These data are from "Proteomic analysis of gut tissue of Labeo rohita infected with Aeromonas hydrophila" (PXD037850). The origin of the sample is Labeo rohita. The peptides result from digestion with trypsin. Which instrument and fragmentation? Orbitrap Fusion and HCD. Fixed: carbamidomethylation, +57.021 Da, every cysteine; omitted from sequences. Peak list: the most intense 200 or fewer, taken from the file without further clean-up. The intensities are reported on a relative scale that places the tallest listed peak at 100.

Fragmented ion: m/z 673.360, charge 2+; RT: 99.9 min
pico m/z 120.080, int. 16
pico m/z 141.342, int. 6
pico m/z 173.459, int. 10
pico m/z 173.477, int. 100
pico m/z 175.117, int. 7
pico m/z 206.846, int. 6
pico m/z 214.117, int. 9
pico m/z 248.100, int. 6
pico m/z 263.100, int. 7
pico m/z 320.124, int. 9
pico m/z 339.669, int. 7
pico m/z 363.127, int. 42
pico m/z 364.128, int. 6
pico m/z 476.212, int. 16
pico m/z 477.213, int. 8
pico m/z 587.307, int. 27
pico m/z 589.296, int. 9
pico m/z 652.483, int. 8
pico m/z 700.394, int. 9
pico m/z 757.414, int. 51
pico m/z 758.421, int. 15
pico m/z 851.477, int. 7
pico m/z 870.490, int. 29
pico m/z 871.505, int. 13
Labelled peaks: 175.12 y1; 587.31 y5; 700.39 y6; 757.41 y7; 870.49 y8; 248.10 b2; 363.13 b3; 476.21 b4; 589.30 b5; 263.10 int. FD; 120.08 immonium F; 364.13 b3+i; 477.21 b4+i; 758.42 y7+i
Peptide candidates:
1. (carb)-GFDILGISPVER, probable
Mods: carbamylation on the N-terminus
Formula: C60H96N16O19
Theoretical neutral mass: 1344.7038 Da
Bond coverage: 7 of 11